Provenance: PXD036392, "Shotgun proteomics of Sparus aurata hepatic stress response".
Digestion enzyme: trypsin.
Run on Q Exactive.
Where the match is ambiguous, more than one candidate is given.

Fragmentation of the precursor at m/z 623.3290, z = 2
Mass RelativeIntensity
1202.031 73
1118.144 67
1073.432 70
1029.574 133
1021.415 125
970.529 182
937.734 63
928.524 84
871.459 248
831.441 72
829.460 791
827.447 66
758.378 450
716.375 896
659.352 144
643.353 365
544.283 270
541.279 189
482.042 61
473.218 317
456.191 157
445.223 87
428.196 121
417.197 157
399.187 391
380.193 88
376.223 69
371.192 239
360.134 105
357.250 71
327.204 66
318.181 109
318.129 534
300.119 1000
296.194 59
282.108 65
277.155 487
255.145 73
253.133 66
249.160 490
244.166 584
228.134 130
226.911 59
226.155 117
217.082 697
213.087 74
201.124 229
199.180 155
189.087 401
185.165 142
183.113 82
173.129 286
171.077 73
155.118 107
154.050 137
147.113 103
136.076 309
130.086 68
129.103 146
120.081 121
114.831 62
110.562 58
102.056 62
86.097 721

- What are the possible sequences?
  * SETVIGGMNLPK, very strong

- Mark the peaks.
  - y1, 147.11
- y2, 244.17
- y3, 357.25
- y6, 659.35
- y7, 716.38
- y8, 829.46
- y9, 928.52
- y10, 1029.57
- b2, 217.08
- b3, 318.13
- b4, 417.20
- y1-H2O, 129.10
- y1-NH3, 130.09
- y2-H2O, 226.16
- b3-H2O, 300.12
- b4-H2O, 399.19
- a2, 189.09
- TV-CO internal, 173.13
- TV-H2O internal, 183.11
- TV internal, 201.12
- NL internal, 228.13
- VIGG internal, 327.20
- GGMN internal, 360.13
- imm. L/I, 86.10
- imm. E, 102.06

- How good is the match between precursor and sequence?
  Referenced to the computed m/z of 623.3290, the error is 0.0 ppm.

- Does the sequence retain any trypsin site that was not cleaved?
  None were missed.

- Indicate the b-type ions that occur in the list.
  b2, b3 and b4.